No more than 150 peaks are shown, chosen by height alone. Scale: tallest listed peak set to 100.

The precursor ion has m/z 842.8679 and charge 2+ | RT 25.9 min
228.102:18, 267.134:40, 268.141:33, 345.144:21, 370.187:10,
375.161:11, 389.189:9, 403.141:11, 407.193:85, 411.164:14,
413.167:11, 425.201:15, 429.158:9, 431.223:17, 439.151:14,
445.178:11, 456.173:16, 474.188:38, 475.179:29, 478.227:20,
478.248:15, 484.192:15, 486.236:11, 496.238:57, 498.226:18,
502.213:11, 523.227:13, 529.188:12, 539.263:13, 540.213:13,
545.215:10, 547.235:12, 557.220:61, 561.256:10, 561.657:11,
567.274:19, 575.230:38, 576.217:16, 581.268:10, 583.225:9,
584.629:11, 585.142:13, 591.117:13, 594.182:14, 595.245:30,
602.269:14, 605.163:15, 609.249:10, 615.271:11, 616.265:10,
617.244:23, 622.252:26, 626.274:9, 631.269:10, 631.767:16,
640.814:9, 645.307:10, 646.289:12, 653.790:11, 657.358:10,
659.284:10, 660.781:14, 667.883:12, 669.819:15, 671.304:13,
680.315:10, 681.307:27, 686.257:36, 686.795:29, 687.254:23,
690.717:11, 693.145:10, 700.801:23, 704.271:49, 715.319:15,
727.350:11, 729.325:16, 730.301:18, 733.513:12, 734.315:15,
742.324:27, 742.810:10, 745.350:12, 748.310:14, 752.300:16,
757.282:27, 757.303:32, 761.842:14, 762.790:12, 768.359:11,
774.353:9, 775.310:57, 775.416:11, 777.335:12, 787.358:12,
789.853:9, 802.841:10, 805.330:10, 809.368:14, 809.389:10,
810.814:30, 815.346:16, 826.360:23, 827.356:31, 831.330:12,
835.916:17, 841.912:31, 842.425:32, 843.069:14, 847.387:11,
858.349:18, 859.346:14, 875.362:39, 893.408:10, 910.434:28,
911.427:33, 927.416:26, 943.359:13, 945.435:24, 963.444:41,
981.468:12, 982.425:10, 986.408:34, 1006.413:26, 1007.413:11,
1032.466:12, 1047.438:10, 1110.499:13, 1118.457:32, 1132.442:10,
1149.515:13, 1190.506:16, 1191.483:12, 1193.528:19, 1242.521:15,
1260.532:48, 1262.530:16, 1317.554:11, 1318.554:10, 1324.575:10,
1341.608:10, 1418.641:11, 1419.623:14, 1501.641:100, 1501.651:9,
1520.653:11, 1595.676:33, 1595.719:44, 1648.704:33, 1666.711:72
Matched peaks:
- y_2, 267.134
- b_4, 345.144
- y_4-H2O, 407.193
- y_4, 425.201
- b_5-H2O, 456.173
- b_5, 474.188
- y_5-H2O, 478.227
- y_5, 496.238
- a_6, 547.235
- b_6-H2O, 557.220
- y_6, 567.274
- b_6, 575.230
- y_7, 681.307
- b_7-H2O, 686.257
- b_7-H2O isotope, 687.254
- b_7, 704.271
- b_8-H2O, 757.303
- b_8, 775.310
- y_8, 809.368
- b_9-H2O, 858.349
- b_9-H2O isotope, 859.346
- y_9-NH3, 893.408
- y_9, 910.434
- y_10-H2O, 963.444
- y_10, 981.468
- b_10-H2O, 986.408
- y_11, 1110.499
- b_11, 1118.457
- y_12-H2O, 1193.528
- b_13-H2O, 1242.521
- b_13, 1260.532
- b_14, 1317.554
- b_14 isotope, 1318.554
- b_16-H2O, 1501.641
- y_16-H2O, 1595.676
Top candidate: ASDAETEATQNAAGTTF, 0.99
Explained intensity: 38% | Bond coverage: 12 of 16 | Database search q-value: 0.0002 | From protein: TonB-dependent outer membrane receptor (CCNA_01155, A0A0H3C8S1) | Measured neutral mass: 1683.721 Da | Order taken from the database: A1-A4, T16-F17

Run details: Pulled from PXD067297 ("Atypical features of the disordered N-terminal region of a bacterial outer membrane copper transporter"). Species of origin: Caulobacter vibrioides NA1000. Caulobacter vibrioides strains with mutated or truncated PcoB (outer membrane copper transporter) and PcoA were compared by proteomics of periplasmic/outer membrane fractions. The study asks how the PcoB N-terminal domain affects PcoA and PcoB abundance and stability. The sample: strain: NA1000; medium: PYE. Proteins were subjected to digestion with trypsin. Spectra from timsTOF Pro.